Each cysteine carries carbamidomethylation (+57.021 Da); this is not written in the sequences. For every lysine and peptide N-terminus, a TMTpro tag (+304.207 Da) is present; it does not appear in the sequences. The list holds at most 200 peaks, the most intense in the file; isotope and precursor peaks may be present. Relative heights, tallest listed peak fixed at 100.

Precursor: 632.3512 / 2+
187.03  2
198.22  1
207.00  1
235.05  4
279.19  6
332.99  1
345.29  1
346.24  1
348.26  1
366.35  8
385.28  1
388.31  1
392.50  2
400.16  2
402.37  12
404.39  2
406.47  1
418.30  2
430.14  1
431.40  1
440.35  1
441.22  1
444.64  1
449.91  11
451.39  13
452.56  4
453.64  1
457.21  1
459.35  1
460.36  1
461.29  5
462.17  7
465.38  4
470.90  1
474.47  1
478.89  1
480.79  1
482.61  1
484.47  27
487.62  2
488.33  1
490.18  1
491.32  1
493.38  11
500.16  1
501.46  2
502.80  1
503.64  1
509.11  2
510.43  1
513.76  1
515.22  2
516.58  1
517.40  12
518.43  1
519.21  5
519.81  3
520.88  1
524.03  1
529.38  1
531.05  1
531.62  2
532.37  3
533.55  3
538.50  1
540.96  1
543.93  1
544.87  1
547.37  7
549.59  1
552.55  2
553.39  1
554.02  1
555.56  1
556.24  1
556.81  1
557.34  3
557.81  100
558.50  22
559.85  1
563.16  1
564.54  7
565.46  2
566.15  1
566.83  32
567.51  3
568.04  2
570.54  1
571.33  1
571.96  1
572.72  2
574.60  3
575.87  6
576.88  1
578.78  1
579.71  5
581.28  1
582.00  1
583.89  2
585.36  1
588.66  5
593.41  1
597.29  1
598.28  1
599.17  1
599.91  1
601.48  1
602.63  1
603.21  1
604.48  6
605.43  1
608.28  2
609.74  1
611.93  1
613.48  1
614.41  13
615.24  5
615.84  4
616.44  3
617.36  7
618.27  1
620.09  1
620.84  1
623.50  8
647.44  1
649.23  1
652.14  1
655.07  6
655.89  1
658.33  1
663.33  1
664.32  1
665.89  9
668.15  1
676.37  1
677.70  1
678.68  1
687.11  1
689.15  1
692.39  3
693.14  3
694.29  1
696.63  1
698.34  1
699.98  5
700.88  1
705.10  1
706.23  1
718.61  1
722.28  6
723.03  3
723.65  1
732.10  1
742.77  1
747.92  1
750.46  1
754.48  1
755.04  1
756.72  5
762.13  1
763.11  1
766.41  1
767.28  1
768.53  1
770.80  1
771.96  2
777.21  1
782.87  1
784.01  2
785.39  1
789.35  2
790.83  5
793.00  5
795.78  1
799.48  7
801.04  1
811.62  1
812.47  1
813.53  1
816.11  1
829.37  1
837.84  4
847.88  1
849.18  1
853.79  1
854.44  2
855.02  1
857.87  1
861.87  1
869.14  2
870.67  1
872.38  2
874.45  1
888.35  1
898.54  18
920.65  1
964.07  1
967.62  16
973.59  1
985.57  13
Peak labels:
279.19 → y2 +FL
366.35 → y3 +S
465.38 → y4 +V
799.48 → b4
898.54 → b5 +V
985.57 → b6 +S
967.62 → b6-H2O
461.29 → a2
Best match: SPFYVSFL (50%)
Precursor neutral mass: 1262.688 Da

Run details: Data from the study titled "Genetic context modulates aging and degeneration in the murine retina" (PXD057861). The analysed material came from Mus musculus. Sample details: material: retina; mixed conditions: nine mouse strains at 4, 12 and 18 months, both sexes, plus pooled carrier channel. The digest was prepared with trypsin. Instrument = Orbitrap Eclipse; fragmentation = CID. Expect fragment mass errors of up to 0.5 m/z.